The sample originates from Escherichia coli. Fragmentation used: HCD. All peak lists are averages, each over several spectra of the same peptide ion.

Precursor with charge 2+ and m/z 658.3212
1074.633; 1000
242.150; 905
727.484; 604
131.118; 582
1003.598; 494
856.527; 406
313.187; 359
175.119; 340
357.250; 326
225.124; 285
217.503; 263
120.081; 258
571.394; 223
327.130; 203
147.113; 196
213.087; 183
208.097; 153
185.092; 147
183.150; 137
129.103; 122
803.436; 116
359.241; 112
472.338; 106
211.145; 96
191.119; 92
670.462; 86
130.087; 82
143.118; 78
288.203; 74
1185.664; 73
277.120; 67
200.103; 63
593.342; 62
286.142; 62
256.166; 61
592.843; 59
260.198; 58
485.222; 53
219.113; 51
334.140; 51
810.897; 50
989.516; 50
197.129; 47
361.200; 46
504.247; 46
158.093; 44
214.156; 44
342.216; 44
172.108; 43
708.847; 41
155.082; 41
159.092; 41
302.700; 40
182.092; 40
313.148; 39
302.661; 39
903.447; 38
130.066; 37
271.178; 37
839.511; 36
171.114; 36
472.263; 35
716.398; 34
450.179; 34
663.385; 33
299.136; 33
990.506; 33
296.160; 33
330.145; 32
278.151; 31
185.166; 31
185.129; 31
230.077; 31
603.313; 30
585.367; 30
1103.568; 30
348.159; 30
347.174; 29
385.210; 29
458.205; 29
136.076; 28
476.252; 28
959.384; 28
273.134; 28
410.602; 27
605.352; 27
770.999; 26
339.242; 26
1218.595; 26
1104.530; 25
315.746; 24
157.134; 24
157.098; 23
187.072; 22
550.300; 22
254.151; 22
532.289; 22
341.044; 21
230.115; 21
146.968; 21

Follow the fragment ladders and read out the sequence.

At charge 2+, a precursor m/z of 658.3212 gives a neutral mass of 1314.628 Da.

From the C-terminus, the y series, with water plus one proton (19.018) as its origin:
y1 147.113: +128.095 = K
y2 260.198: +113.085 = L/I
y3 357.250: +97.052 = P
y5 585.367: +228.117 = a gap that could be D + L/I, or E + V
y6 716.398: +131.031 = M
y7 803.436: +87.038 = S
y8 989.516: +186.080 = W
y9 1103.568: +114.052 = N
y10 1218.595: +115.027 = D
Going from the last y ion to the whole peptide (MH+): 97.04 = P

b series, N-terminal residue first, counted from a proton (1.007):
b2 213.087: +212.080 = a gap that could be D + P
b3 327.130: +114.043 = N
b 959.384: +632.254 = unidentified residues
Going from the last b ion to the whole peptide (MH+ minus water): 338.24 = unidentified residues

Together the steps give PDNWSM[228.117]PLK, with each open stretch written as its mass. L stands for leucine or isoleucine, which have the same mass.

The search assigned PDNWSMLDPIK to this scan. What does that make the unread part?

228.117: LD, 228.111 by calculation
The whole peptide comes to 1314.628 Da, against 1314.628 measured.

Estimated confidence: 0.99
Matched peaks:
m/z 129.103: y(1)-H2O
m/z 130.087: y(1)-NH3
m/z 147.113: y(1)
m/z 159.092: immonium W
m/z 185.092: a(2)
m/z 213.087: b(2)
m/z 260.198: y(2)
m/z 299.136: a(3)
m/z 327.130: b(3)
m/z 339.242: y(3)-H2O
m/z 357.250: y(3)
m/z 585.367: y(5)
m/z 716.398: y(6)
m/z 803.436: y(7)
m/z 959.384: b(8)
m/z 989.516: y(8)
m/z 990.506: y(8) 13C
m/z 1103.568: y(9)
m/z 1218.595: y(10)